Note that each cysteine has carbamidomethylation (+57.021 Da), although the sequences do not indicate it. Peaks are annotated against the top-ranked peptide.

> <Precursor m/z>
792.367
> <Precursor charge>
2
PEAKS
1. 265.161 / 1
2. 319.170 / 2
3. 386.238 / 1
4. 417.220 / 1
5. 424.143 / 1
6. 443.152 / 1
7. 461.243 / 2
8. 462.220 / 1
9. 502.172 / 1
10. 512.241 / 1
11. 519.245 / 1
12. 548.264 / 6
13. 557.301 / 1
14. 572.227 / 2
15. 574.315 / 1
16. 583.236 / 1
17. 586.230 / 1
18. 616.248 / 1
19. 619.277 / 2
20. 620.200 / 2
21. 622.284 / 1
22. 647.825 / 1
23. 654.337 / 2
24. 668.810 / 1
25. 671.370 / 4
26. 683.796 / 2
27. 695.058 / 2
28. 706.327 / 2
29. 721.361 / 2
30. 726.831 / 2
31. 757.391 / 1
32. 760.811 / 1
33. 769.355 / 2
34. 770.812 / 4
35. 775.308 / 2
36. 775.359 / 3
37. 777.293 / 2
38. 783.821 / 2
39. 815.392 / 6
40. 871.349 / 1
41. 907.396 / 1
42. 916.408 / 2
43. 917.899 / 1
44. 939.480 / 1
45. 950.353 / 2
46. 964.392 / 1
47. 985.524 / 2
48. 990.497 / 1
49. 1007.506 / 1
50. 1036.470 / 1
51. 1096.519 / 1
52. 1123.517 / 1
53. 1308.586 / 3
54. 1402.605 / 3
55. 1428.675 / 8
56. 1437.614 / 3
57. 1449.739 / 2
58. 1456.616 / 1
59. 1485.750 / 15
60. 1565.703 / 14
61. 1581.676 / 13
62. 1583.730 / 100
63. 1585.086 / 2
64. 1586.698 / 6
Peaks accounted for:
| m/z | ion |
|---|---|
| 574.32 | y5 |
| 671.37 | y6 +P |
| 1036.47 | y9 +PTS(ph) |
| 461.24 | b5 |
| 548.26 | b6 +S |
| 1123.52 | b11 |
| 619.28 | b12^2 +N |
| 1308.59 | b13 +A |
| 1437.61 | b14 +E |
| 557.30 | y5-NH3 |
| 654.34 | y6-NH3 |
| 815.39 | b9-H3PO4 |
| 1583.73 | prec |
Proposed peptide: KSSTGSPTS(ph)PINAEK
Chance of being right: 0.80
Other candidates: KSSTGSPT(ph)SPINAEK (prob. 0.05)
Neutral mass: 1582.719 Da

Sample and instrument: This one is from Mus musculus. Conditions of this sample: material: sperm from caudal epididymis; time: 8 weeks old; multiplexed genotypes: Tmem232 knockout and wild type. Enzymatic digestion was performed using trypsin. Acquisition was done on timsTOF Pro. Charge deconvolution was applied to those fragments whose charge was readable.